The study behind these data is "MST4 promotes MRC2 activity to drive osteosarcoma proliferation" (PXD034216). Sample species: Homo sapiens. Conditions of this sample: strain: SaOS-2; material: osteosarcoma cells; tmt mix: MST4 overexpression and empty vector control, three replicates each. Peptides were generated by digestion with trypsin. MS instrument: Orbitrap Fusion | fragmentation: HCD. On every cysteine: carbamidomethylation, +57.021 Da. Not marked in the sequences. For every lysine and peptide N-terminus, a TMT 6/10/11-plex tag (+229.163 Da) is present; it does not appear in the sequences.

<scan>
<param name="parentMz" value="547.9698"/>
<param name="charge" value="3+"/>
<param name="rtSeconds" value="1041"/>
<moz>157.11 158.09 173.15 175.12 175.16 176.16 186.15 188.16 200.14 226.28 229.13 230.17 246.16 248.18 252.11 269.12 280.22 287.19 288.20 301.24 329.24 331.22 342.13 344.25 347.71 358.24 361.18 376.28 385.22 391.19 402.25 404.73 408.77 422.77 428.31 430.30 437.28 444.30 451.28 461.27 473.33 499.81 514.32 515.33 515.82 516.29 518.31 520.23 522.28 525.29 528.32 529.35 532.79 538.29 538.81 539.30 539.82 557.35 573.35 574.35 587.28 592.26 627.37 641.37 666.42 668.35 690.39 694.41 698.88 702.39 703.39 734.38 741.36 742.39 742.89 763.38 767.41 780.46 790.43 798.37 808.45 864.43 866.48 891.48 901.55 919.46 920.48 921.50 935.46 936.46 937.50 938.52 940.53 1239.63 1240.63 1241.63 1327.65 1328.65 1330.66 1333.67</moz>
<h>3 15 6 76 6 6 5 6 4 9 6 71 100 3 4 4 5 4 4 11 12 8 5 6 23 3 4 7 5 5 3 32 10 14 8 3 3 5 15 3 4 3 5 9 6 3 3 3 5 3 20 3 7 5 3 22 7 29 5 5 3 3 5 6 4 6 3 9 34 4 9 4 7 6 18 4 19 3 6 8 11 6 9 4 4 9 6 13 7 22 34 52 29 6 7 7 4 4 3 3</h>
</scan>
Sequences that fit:
* KQEGPGPEDAR | 0.99
PTMs: only the fixed ones
Error: -0.7 ppm
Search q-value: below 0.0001
Protein: Zinc finger protein 512B (ZNF512B, Q96KM6)
Position in protein: 460-470
Species: Homo sapiens
Precursor neutral mass: 1640.888 Da
Order not fixed by the main ion series: K1-Q2, P7-E8
Annotation: 157.11 -> y1-18, 158.09 -> y1-17, 175.12 -> y1, 229.13 -> y2-17, 230.17 -> intact tag, 246.16 -> y2, 342.13 -> PED internal, 358.24 -> b2(2+), 361.18 -> y3, 422.77 -> b3(2+), 451.28 -> b4(2+), 499.81 -> b5(2+), 528.32 -> b6(2+), 587.28 -> y5, 641.37 -> b8(2+), 698.88 -> b9(2+), 741.36 -> y7, 798.37 -> y8, 901.55 -> b4